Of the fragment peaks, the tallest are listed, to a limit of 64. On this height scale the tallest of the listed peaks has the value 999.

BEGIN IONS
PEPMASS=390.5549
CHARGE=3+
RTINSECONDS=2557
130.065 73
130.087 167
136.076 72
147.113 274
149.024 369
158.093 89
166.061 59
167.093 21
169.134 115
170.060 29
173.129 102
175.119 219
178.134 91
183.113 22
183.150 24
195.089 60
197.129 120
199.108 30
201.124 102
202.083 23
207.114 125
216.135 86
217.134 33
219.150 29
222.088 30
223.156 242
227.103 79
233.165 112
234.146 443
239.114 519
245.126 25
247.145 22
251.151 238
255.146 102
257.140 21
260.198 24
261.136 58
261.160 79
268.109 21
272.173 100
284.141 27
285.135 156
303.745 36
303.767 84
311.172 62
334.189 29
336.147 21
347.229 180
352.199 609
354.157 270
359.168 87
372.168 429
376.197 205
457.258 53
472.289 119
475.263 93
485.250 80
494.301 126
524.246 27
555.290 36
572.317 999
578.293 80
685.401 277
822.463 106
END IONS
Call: ISFHLPVNSR [firm]
PTMs: none
Molecular formula: C53H84N16O14
Backbone bonds with an ion: 7 of 9
From protein: Transmembrane p24 trafficking protein 10 (TMED10, A0A9L0TEG8)
Neutral mass: 1168.643 Da
Peptide ends: one end was not made by the enzyme
Order not fixed by the main ion series: I1-S2, N8-S9
Fragment annotation:
- y1, 175.119
- y3, 376.197
- y4, 475.263
- y5, 572.317
- y6, 685.401
- y7, 822.463
- b2, 201.124
- b4, 485.250
- y1-NH3, 158.093
- y2-NH3, 245.126
- y3-NH3, 359.168
- y5-NH3, 555.290
- b2-H2O, 183.113
- a2, 173.129
- a4, 457.258
- int(PVN), 311.172
- int(SFH-H2O), 354.157
- int(SFH), 372.168

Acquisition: organism=Equus caballus. Recorded for this sample: material: dental pulp of cheek tooth; extract: guanidine hydrochloride extract. Proteins were subjected to digestion with trypsin. Run on Q Exactive HF.